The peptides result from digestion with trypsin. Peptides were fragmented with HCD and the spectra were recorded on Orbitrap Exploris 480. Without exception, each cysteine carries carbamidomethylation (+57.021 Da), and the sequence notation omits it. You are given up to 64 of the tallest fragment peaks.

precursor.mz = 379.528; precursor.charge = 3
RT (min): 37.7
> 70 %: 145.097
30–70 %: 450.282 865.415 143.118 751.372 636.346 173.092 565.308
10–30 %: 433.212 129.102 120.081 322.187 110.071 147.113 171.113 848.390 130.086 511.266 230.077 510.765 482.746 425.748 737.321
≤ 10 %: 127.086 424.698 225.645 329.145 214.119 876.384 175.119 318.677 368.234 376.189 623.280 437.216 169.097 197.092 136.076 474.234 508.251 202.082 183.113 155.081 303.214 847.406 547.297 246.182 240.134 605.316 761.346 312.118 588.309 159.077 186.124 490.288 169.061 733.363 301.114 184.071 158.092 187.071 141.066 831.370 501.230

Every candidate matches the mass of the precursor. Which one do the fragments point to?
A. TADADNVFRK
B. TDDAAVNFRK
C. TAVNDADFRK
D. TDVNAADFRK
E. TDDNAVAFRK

Result: C, TAVNDADFRK. Matching the b and y ions to the spectrum gives 6 for A, 4 for B, 14 for C, 8 for D and 4 for E.

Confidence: near certain, 99%
Peak labels:
- immonium F, 120.081
- y1-H2O, 129.102
- y1-NH3, 130.086
- AV-CO internal, 143.118
- a2, 145.097
- y1, 147.113
- b2-H2O, 155.081
- DA-CO internal, 159.077
- AV internal, 171.113
- b2, 173.092
- VN-CO internal, 186.124
- DA internal, 187.071
- ND-CO internal, 202.082
- VN internal, 214.119
- y3^2, 225.645
- ND internal, 230.077
- NDA internal, 301.114
- y2, 303.214
- y5^2, 318.677
- VND internal, 329.145
- y6^2, 376.189
- y7-NH3^2, 424.698
- y7^2, 433.212
- y3, 450.282
- y8-NH3^2, 474.234
- y8^2, 482.746
- b5, 501.230
- y4-H2O, 547.297
- y4, 565.308
- y5, 636.346
- y6-H2O, 733.363
- y6, 751.372
- y7-H2O, 847.406
- y7-NH3, 848.390
- y7, 865.415